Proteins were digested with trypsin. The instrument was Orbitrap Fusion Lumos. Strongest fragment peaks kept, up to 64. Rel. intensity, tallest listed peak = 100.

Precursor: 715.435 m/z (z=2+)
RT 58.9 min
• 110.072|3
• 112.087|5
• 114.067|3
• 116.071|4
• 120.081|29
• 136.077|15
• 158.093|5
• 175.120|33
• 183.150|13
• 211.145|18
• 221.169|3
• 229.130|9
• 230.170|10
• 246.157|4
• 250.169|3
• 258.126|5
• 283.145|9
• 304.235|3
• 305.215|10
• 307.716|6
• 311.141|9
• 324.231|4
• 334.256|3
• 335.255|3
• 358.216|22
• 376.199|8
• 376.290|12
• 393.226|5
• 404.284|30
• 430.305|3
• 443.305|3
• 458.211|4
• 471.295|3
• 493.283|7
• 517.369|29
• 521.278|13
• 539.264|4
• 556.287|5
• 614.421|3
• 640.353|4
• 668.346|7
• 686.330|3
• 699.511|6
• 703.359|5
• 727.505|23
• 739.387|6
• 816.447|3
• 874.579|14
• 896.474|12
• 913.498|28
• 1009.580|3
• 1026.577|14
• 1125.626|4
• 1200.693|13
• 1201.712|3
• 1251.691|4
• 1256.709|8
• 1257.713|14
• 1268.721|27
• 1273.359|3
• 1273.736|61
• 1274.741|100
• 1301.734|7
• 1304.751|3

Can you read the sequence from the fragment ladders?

The neutral mass calculated from the precursor m/z 715.435 and charge 2+ is 1428.855 Da.

The y series goes from the C-terminus, and its starting value is water plus a proton (19.018):
y1 175.120: +156.102 = R
y2 246.157: +71.037 = A
y3 393.226: +147.069 = F
y4 556.287: +163.061 = Y
y5 703.359: +147.072 = F
y6 816.447: +113.088 = L/I
y7 913.498: +97.051 = P
y8 1026.577: +113.079 = L/I
Last y ion to MH+: 403.29 = V with the terminal +304.21

b series, N-terminal residue first, counted from a proton (1.007):
b1 404.284: +403.277 = V with the terminal +304.21
b2 517.369: +113.085 = L/I
b3 614.421: +97.052 = P
b4 727.505: +113.084 = L/I
b5 874.579: +147.074 = F

Matched peptide: (tmtpro)-VLPIFYFAR. Calculated mass: 1428.845 Da. The mass differences alone cannot distinguish L from I.

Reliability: firm, 99%
Fragment assignments:
175.120: y1
404.284: b1
120.081: F immonium
517.369: b2
913.498: y7
727.505: b4
358.216: internal PIF
136.077: Y immonium
874.579: b5
1026.577: y8
521.278: internal PIFY
896.474: y7-NH3
376.290: a1
305.215: intact tag
229.130: y2-NH3
376.199: y3-NH3
668.346: internal PIFYF
699.511: a4
739.387: internal PIFYFA
112.087: R-NH3 immonium
556.287: y4
158.093: y1-NH3
393.226: y3
703.359: y5
324.231: internal LPI
539.264: y4-NH3
246.157: y2
458.211: internal FYF
614.421: b3
686.330: y5-NH3
816.447: y6